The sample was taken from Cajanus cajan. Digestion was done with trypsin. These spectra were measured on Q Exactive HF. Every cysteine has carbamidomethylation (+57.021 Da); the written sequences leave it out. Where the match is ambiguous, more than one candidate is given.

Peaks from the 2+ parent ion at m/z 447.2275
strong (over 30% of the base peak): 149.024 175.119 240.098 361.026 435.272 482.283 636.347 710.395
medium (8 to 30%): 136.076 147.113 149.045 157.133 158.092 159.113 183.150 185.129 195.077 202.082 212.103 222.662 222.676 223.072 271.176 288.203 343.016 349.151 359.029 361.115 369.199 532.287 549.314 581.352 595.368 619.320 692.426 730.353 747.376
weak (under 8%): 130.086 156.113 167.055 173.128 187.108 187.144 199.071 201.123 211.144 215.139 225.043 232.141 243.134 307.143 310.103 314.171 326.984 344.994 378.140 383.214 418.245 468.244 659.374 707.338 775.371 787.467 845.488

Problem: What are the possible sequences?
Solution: EQSNFIR - 99%

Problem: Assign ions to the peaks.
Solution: 175.12 [y1+]; 288.20 [y2+]; 435.27 [y3+]; 549.31 [y4+]; 636.35 [y5+]; 158.09 [y1-NH3+]; 271.18 [y2-NH3+]; 418.25 [y3-NH3+]; 532.29 [y4-NH3+]; 619.32 [y5-NH3+]; 747.38 [y6-NH3+]; 240.10 [b2-H2O+]; 349.15 [internal-SNF]
Probably co-isolated: ALEVIHGR [z=2] - 185.13 [b2+]; 232.14 [y2+]; 314.17 [b3+]; 369.20 [y3+]; 482.28 [y4+]; 581.35 [y5+]; 710.40 [y6+]